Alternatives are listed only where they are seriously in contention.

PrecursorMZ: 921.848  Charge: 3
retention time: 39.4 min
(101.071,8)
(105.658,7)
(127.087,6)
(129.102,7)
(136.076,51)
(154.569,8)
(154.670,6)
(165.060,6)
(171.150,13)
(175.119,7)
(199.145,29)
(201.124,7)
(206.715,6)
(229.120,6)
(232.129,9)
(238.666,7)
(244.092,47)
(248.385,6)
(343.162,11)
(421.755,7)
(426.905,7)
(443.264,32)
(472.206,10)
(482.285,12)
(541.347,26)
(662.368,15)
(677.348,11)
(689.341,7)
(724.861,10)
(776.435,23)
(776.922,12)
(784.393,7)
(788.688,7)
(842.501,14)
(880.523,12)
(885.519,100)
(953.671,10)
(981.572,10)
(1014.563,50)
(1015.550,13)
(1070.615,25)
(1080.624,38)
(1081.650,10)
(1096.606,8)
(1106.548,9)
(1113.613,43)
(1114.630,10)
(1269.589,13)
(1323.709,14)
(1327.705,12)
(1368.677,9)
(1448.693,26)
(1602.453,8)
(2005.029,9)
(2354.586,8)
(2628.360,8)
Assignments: 101.071 = Q immonium | 171.150 = a2 | 175.119 = y1 | 199.145 = b2 | 201.124 = TV internal | 229.120 = DI internal | 244.092 = QD internal | 343.162 = VQD internal | 443.264 = y7^2+ | 472.206 = QDID internal | 482.285 = b9-H2O^2+ | 541.347 = b5 | 662.368 = b12^2+ | 776.435 = b14^2+ | 880.523 = b8 | 885.519 = y7 | 981.572 = b9 | 1014.563 = y8 | 1080.624 = b10 | 1096.606 = y9-NH3 | 1113.613 = y9 | 1323.709 = b12 | 1327.705 = y11
ID: VVVSRPIETVQDIDVVEPVTK(carb)LER
Posterior probability: 0.85
Other contenders: n/a
Modified residues: carbamylation on K21
Intensity explained: 60%
Bond coverage: 12 of 23
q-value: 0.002
Organism: Periplaneta americana
Measured neutral mass: 2762.522 Da
Residues whose order the peaks leave open: V3-R5, P6-E8, Q11-D12, P18-E23

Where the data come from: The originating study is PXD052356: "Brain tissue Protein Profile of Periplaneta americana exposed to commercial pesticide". organism=Periplaneta americana. The protease used was trypsin. Instrument: Q Exactive (fragmentation by HCD).